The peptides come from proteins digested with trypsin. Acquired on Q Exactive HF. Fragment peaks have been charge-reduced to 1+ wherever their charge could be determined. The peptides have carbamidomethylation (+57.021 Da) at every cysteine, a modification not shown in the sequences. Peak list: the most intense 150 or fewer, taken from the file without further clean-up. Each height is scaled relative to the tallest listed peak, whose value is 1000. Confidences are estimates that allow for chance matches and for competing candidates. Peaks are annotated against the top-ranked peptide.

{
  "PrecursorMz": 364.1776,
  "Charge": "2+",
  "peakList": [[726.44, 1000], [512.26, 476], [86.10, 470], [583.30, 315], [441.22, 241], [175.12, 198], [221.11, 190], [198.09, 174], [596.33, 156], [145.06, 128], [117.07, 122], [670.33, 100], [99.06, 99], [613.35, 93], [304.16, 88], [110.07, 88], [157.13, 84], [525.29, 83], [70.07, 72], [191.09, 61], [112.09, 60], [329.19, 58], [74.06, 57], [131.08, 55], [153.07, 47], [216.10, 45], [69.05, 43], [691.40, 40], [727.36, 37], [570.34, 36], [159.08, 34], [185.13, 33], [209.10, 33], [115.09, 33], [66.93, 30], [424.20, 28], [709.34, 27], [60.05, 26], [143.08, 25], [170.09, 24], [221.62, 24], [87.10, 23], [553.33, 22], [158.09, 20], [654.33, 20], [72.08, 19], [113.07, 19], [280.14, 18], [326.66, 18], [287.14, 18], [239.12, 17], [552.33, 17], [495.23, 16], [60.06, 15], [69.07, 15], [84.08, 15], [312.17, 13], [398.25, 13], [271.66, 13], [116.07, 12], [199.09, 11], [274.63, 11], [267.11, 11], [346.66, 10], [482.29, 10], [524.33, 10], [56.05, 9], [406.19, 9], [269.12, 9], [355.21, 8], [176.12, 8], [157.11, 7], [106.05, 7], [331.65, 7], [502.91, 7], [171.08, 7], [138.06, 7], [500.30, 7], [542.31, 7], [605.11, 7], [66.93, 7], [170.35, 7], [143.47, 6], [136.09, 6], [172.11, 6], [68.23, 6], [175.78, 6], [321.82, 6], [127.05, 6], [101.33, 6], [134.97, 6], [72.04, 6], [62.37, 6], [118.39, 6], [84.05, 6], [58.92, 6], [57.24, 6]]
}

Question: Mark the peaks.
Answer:
- y1, 175.12
- y2, 304.16
- y3, 441.22
- y4, 512.26
- y5, 583.30
- y6, 670.33
- b2, 145.06
- b3, 216.10
- b4, 287.14
- b5, 424.20
- y1-H2O, 157.11
- y1-NH3, 158.09
- y4-NH3, 495.23
- y6-H2O++, 326.66
- b2-H2O, 127.05
- b3-H2O, 198.09
- b4-H2O, 269.12
- b5-H2O, 406.19
- a2, 117.07
- internal-AAH, 280.14
- immonium S, 60.05
- immonium E-H2O, 84.05
- immonium H, 110.07
- immonium R-NH3, 112.09
- y1 M+1, 176.12
- b3-H2O M+1, 199.09

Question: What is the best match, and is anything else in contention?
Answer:
* GSAAHER [very high, 99%]

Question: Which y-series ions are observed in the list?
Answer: y1, y2, y3, y4, y5 and y6.

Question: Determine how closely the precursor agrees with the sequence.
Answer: The m/z calculates to 364.1777, so the error is -0.3 ppm.

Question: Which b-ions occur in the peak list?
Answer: b2, b3, b4 and b5.